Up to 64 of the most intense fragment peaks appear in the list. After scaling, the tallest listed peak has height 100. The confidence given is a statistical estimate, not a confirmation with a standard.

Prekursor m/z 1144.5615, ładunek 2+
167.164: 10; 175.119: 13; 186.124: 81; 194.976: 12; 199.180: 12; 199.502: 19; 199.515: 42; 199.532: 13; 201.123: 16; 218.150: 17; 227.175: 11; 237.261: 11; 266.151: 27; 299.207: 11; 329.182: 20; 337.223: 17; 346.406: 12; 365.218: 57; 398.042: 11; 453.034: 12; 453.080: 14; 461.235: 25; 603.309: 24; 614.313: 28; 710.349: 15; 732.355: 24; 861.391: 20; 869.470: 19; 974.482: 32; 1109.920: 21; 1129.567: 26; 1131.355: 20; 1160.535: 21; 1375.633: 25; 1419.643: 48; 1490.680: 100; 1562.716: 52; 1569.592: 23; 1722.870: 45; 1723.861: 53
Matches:
1) [Carbamidomethyl]-KLEADLAAMQADLEEAANEAK [75%]
2) K[Carbamidomethyl]LEADLAAMQADLEEAANEAK [10%]
Observed mass: 2287.108 Da
Matched peaks for the first candidate:
| m/z | ion |
|---|---|
| 1490.680 | y14 |
| 186.124 | b1 |
| 1419.643 | y13 |
| 974.482 | y9 |
| 614.313 | b5 |
| 461.235 | y4 |
| 732.355 | y7 |
| 603.309 | y6 |
| 1160.535 | y11 |
| 861.391 | y8 |
| 329.182 | y3-H2O |
| 869.470 | b8 |
| 218.150 | y2 |
| 201.123 | y2-NH3 |
| 299.207 | b2 |

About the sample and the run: organism=Schistosoma mansoni. Conditions of this sample: material: esophageal fragment; time: adult, 45 days after mouse infection. Enzyme: trypsin.